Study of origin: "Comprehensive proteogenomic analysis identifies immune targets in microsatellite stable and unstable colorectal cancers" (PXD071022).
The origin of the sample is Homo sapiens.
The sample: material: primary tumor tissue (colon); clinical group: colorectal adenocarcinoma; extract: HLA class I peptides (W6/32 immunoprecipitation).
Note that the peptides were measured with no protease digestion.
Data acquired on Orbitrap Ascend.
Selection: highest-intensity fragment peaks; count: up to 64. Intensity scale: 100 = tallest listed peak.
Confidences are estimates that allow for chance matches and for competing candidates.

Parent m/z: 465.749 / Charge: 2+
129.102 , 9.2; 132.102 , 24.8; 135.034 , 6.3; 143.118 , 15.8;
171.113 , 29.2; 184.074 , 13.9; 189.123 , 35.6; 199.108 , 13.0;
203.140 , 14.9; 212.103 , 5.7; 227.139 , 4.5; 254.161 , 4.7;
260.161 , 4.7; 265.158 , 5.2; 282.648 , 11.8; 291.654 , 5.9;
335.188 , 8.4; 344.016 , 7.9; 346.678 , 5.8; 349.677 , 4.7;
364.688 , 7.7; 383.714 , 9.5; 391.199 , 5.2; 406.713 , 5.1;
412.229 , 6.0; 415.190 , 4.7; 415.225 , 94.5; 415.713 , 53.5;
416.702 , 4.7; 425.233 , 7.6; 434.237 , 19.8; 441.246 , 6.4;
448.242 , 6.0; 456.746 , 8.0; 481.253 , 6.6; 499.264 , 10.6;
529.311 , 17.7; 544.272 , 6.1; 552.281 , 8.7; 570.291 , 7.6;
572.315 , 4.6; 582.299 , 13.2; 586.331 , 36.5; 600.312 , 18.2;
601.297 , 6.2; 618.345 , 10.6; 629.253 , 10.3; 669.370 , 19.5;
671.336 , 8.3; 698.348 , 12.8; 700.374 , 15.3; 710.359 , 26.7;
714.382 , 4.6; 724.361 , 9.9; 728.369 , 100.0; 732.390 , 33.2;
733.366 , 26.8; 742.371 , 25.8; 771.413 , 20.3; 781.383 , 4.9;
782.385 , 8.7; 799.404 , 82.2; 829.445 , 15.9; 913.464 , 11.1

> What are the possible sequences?
TPNKETAGL (0.99)

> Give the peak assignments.
y1 = 132.102 | a2 = 171.113 | y2 = 189.123 | b2 = 199.108 | PN internal = 212.103 | y3 = 260.161 | b8-H2O^2 = 391.199 | y8-NH3^2 = 406.713 | y8^2 = 415.225 | b4 = 441.246 | p-H2O^2 = 456.746 | b5-H2O = 552.281 | b5 = 570.291 | y6 = 618.345 | b6 = 671.336 | y7-H2O = 714.382 | b7-H2O = 724.361 | y7 = 732.390 | b7 = 742.371 | b8-H2O = 781.383 | y8 = 829.445
Likely interfering peptide: RPSASTQAL, charge 2, m/z 465.75; its peaks: y2 = 203.140 | b2 = 254.161 | b4 = 412.229 | b5 = 499.264 | b6 = 600.312 | b7 = 728.369 | b8 = 799.404